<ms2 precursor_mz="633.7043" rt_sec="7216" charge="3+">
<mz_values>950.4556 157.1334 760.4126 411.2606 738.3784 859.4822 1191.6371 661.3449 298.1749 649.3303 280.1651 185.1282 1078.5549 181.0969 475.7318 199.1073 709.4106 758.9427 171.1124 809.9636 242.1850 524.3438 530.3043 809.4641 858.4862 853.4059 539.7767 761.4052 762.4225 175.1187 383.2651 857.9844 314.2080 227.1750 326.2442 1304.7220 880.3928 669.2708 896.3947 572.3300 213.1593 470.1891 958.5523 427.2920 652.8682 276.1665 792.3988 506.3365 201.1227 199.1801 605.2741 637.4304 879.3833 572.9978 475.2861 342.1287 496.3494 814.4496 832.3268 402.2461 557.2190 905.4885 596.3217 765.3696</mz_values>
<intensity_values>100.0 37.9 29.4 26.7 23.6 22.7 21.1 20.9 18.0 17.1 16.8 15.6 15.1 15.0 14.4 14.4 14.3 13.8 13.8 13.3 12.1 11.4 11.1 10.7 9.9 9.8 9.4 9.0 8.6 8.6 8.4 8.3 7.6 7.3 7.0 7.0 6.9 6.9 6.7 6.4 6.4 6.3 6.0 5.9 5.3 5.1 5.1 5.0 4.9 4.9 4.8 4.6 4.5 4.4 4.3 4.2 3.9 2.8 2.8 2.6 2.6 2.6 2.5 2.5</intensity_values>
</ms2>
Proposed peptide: AIPTVLILKPDGTELYR (99%)
Modifications: none | Formula: C88H147N21O25 | Explained intensity: 71% | Backbone bonds with an ion: 11 of 16 | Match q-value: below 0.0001 | Source protein: Thiol reductase thioredoxin (B9G79_12115, A0A1Z3N9Y3) | Residues: 213-229 | Protein's organism: Bdellovibrio bacteriovorus | Order taken from the database: A1-I2, G12-Y16
Peak assignments:
| m/z | ion |
|---|---|
| 175.12 | y1 |
| 738.38 | y6 |
| 853.41 | y7 |
| 950.46 | y8 |
| 475.73 | y8++ |
| 1078.55 | y9 |
| 539.78 | y9++ |
| 1191.64 | y10 |
| 596.32 | y10++ |
| 1304.72 | y11 |
| 652.87 | y11++ |
| 709.41 | y12++ |
| 758.94 | y13++ |
| 809.46 | y14++ |
| 857.98 | y15++ |
| 572.33 | y15+++ |
| 185.13 | b2 |
| 157.13 | a2 |
| 171.11 | int(PT-CO) |
| 181.10 | int(PT-H2O) |
| 199.11 | int(PT) |
| 199.18 | int(LI-CO) |
| 201.12 | int(TV) |
| 213.16 | int(VL) |
| 227.18 | int(LI) |
| 242.19 | int(LK) |
| 280.17 | int(PTV-H2O) |
| 298.17 | int(PTV) |
| 314.21 | int(TVL) |
| 326.24 | int(VLI) |
| 411.26 | int(IPTV) |
| 427.29 | int(TVLI) |
| 524.34 | int(PTVLI) |
| 637.43 | int(PTVLIL) |
| 809.96 | y14++ isotope |
| 858.49 | y15++ isotope |

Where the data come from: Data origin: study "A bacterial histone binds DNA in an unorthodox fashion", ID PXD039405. The peptides come from proteins digested with trypsin. Ions fragmented via HCD.